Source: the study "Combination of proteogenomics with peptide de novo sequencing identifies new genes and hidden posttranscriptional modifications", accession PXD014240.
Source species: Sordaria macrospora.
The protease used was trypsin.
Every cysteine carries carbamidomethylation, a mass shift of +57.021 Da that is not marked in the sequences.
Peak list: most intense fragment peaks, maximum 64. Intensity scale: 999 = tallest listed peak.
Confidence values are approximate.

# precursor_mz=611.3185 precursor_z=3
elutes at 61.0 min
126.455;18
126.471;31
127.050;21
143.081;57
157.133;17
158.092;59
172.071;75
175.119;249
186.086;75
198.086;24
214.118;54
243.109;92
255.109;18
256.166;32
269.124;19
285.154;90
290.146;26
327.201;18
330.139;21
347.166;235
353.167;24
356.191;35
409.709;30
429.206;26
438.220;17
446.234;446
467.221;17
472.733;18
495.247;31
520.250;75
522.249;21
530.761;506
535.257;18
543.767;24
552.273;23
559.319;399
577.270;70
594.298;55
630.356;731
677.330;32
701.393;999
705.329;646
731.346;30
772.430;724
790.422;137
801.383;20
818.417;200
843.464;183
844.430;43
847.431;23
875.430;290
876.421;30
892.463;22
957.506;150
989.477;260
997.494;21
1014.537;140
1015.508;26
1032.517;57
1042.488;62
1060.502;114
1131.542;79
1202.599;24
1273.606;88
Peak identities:
ion	m/z
y1 +R	175.119
y2 +D	290.146
y3 +G	347.166
y4 +V	446.234
y5 +L	559.319
y6 +A	630.356
y7 +A	701.393
y8 +A	772.430
y9 +A	843.464
y10 +N	957.506
y11 +G	1014.537
b4	520.250
b5 +G	577.270
b6 +Q	705.329
b6++	353.167
b7 +L	818.417
b7++	409.709
b8 +G	875.430
b8++	438.220
b9 +N	989.477
b9++	495.247
b10 +A	1060.502
b10++	530.761
b11 +A	1131.542
b12 +A	1202.599
b13 +A	1273.606
y1-NH3	158.092
y3-NH3	330.139
y4-NH3	429.206
y11-NH3	997.494
b2-NH3	255.109
b7-NH3	801.383
b10-H2O	1042.488
b10-NH3++	522.249
a6	677.330
a7	790.422
a10	1032.517
int. AA	143.081
int. GN	172.071
int. GQ	186.086
int. AAA	214.118
int. GNA	243.109
int. AAL	256.166
int. LGN	285.154
int. AAAL	327.201
int. GQLG	356.191
Proposed peptide: DRFTGQLGNAAAALVGDR
Certainty: near certain, 99%
Chemical formula: C77H126N26O26; Precursor mass error: +0.0 ppm; Share of listed intensity explained: 94%; Cleavages seen: 14 of 17; From protein: CsbD-like domain-containing protein (SMACR_07519, A0A8S8ZYG0); Neutral mass: 1830.934 Da